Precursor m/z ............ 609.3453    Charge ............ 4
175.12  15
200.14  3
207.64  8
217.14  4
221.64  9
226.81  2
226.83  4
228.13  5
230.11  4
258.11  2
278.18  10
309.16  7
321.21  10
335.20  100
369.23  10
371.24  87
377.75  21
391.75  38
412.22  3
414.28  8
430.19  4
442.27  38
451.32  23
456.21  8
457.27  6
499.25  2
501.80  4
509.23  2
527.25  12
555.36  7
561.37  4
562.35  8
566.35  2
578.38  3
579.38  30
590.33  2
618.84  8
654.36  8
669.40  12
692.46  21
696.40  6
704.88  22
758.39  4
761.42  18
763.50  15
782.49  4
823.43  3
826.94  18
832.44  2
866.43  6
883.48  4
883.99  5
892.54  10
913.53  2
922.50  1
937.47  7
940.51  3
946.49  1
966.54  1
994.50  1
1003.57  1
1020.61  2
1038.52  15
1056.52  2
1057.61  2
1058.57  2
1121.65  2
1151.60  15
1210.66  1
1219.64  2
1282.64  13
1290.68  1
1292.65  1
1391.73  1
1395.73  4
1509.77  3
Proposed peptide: (tmtpro)-HLNIMITAGPTREPLDPVR
Probability correct: 0.99
Modified residues: a TMTpro tag on the N-terminus | Formula: C101[13C]7H181N29[15N]2O30S | Theoretical neutral mass: 2433.3487 Da | Mass error: +1.4 ppm | Matched intensity: 59% | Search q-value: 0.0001 | Neutral mass: 2433.352 Da | Order not shown by the fragments: P10-E13, P14-D16, P17-V18
Peak labels:
335.20 b3²⁺
371.24 y3
391.75 b4²⁺
442.27 b1
704.88 y13²⁺
761.42 y14²⁺
826.94 y15²⁺
175.12 y1
669.40 b3
278.18 b2²⁺
221.64 b1²⁺
654.36 y12²⁺
618.84 y11²⁺
414.28 a1
555.36 b2
696.40 y6
457.27 b5²⁺
883.99 y16²⁺ isotope
228.13 internal-LN
230.11 internal-TAG
782.49 b4
883.48 y16²⁺
200.14 internal-LN-CO
940.51 y17²⁺
913.53 b5
1219.64 y11-NH3
590.33 y10²⁺
966.54 b15-NH3²⁺
1290.68 y12-NH3
1391.73 y13-NH3

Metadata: Digestion enzyme: trypsin. The peptides were measured on Orbitrap Fusion Lumos.